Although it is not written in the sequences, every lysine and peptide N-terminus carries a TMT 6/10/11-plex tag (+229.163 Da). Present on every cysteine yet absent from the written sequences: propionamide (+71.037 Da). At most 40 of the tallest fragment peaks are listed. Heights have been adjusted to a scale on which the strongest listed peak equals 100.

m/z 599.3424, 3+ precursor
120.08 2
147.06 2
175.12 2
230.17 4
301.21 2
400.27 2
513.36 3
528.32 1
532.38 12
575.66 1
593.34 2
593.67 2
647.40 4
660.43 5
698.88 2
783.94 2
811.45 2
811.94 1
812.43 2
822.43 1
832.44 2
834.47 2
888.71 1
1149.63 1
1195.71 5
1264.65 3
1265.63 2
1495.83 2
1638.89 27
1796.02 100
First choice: AVLFCLSDDKR (prob. 0.99)
Modifications: only the fixed ones | Error: -0.8 ppm | Matched intensity: 78% | Cleavages seen: 8 of 10 | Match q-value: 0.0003 | Organism: Mus musculus | Order not fixed by the main ion series: L6-D8
Assignments:
| m/z | ion |
|---|---|
| 1796.02 | precursor |
| 532.38 | y2 |
| 660.43 | b4 |
| 647.40 | y3 |
| 230.17 | whole tag |
| 1264.65 | b9 |
| 513.36 | b3 |
| 698.88 | y9^2+ |
| 400.27 | b2 |
| 301.21 | b1 |
| 811.45 | b10^2+ |
| 834.47 | b5 |
| 832.44 | y5-NH3 |
| 593.67 | precursor-NH3^3+ |
| 1265.63 | y8-H2O |
| 175.12 | y1 |
| 593.34 | precursor-H2O^3+ |
| 1495.83 | y10 |
| 120.08 | Imm-F |
| 1149.63 | b8 |

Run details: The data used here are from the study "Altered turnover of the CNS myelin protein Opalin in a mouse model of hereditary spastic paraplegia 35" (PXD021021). Sample: Mus musculus. Conditions of this sample: material: brain myelin; mixed conditions: wild type and FA2H knockout at 6, 13 and 17 months. The digestion used trypsin. Instrument: LTQ Orbitrap Velos. Multiply charged fragments may be listed at their singly charged m/z, since the data were charge-deconvoluted.